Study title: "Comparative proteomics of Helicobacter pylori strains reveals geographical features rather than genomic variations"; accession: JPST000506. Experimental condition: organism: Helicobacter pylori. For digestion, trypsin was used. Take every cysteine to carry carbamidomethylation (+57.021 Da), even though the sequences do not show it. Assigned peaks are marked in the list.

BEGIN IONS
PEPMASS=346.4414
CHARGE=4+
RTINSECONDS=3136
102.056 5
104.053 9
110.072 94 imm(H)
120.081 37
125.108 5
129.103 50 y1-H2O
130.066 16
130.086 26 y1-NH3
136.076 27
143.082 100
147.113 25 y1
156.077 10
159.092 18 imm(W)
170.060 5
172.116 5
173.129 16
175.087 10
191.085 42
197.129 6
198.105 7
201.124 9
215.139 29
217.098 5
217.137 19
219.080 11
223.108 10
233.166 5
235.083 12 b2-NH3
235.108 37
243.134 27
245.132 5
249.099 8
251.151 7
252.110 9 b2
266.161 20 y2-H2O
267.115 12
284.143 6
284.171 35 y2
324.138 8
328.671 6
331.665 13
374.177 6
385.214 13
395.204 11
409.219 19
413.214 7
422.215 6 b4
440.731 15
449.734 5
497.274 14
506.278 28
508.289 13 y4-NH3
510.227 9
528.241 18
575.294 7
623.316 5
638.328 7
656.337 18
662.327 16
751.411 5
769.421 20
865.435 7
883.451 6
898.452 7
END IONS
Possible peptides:
1. NHLGLHWQIHK	very likely
Error: -0.2 ppm
Bond coverage: 4 of 10
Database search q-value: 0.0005
Protein: Uncharacterized protein HP_0396 (HP_0396, O25157)
Order taken from the database: N1-H2, L3-G4, L5-I9